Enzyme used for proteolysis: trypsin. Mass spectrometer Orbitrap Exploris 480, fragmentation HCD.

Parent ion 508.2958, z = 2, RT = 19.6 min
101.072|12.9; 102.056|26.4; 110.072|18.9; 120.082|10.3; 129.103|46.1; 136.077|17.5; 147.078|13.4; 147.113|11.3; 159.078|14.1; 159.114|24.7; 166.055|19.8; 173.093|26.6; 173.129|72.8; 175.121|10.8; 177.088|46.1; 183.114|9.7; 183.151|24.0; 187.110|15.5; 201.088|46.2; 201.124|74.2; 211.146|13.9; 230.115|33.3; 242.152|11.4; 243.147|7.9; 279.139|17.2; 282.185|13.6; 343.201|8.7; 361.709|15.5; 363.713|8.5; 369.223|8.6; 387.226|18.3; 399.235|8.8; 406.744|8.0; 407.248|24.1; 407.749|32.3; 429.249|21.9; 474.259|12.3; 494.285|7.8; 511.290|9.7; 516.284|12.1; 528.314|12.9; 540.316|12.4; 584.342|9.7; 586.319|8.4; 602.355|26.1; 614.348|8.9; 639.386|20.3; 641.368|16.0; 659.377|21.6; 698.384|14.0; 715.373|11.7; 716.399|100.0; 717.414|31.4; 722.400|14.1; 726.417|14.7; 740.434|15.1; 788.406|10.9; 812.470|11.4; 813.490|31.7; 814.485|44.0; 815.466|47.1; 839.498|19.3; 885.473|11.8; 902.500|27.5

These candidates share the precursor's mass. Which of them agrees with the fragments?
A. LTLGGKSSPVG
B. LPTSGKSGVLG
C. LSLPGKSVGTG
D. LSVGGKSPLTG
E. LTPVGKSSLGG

Answer: D
Count of matched b and y ions: 1 for A, 3 for B, 5 for C, 12 for D and 1 for E.

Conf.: 0.99
Identified fragments: {"y2-H2O+": 159.078, "internal SV-CO": 159.114, "a2+": 173.129, "y2+": 177.088, "b2-H2O+": 183.114, "internal PL-CO": 183.151, "internal SV": 187.110, "b2+": 201.124, "internal PL": 211.146, "internal GGK": 243.147, "b3-H2O+": 282.185, "b8++": 363.713, "y4+": 387.226, "y9-H2O++": 399.235, "y5+": 474.259, "y6-H2O+": 584.342, "y6+": 602.355, "y7-H2O+": 641.368, "y7+": 659.377, "y8-H2O+": 698.384, "y8+": 716.399, "b8+": 726.417, "y9+": 815.466, "b9+": 839.498, "y10-NH3+": 885.473, "y10+": 902.500}